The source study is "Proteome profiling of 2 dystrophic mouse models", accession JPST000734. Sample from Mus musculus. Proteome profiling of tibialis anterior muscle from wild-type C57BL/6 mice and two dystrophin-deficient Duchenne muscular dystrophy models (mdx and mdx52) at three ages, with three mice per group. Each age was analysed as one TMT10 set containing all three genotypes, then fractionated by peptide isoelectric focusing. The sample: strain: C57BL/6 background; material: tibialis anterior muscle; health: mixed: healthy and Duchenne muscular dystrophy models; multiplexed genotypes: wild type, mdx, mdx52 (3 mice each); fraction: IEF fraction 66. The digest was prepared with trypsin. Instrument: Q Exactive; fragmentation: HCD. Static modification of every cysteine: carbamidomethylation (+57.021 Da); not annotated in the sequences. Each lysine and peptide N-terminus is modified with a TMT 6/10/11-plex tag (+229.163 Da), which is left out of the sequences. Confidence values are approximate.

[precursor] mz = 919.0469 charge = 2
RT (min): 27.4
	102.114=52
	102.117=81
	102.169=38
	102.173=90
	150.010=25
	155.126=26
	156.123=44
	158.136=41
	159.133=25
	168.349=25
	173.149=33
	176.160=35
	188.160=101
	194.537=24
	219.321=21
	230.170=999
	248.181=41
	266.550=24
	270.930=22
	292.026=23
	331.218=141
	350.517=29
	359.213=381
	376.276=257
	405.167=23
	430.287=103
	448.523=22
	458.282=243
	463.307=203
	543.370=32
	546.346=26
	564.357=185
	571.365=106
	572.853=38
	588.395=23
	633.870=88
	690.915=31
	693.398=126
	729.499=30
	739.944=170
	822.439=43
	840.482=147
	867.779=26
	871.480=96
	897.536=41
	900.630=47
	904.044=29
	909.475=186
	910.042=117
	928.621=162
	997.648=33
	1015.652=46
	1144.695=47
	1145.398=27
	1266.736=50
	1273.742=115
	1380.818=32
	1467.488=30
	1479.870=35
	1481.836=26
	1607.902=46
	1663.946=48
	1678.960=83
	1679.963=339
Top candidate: EVLKSEETSK
How sure: 99%
Modified residues: only the fixed ones
Chemical formula: C72[13C]12H144N15[15N]3O26
Calculated monoisotopic mass: 1836.0813 Da
Precursor mass error: -1.1 ppm
Backbone bonds with an ion: 9 of 9
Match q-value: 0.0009
Measured neutral mass: 1836.079 Da
Residues whose order the peaks leave open: none
Peak assignments: 230.170 [tag ion], 331.218 [a1], 359.213 [b1], 376.276 [y1], 430.287 [a2], 458.282 [b2], 463.307 [y2], 543.370 [a3], 546.346 [y3-H2O], 564.357 [y3], 571.365 [b3], 572.853 [b6++], 633.870 [y7++], 693.398 [y4], 739.944 [y9++], 822.439 [y5], 900.630 [a4], 909.475 [y6], 910.042 [p-H2O++], 928.621 [b4], 997.648 [b5-H2O], 1015.652 [b5], 1144.695 [b6], 1266.736 [y7], 1273.742 [b7]